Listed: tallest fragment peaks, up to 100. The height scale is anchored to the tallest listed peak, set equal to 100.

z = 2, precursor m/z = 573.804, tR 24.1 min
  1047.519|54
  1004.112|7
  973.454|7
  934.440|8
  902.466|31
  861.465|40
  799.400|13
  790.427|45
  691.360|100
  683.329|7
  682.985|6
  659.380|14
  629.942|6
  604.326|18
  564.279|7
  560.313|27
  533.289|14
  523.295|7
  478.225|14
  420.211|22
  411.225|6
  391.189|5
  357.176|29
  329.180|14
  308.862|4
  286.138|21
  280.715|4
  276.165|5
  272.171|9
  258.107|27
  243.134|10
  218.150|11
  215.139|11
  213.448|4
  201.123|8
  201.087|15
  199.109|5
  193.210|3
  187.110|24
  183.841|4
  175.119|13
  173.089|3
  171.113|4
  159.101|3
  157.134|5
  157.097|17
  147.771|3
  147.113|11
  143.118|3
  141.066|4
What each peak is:
y1 147.113
y2 218.150
y4 420.211
y5 533.289
y6 604.326
y7 691.360
y8 790.427
y9 861.465
y11 1047.519
b2 157.097
b3 286.138
b4 357.176
y2-17 201.123
a4 329.180
internal AV-28 143.118
internal AV 171.113
internal EA 201.087
internal GEA 258.107
Candidate: VGEAVSAISDAK 0.99
Mods: none; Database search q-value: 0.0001; Neutral mass: 1145.593 Da; Order not shown by the fragments: S9-D10

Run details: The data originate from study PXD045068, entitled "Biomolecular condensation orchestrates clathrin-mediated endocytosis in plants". Sample origin: Arabidopsis thaliana. Conditions of this sample: strain: PSB-D; material: cell suspension culture. Enzymatic digestion was performed using trypsin. These spectra were measured on Q Exactive.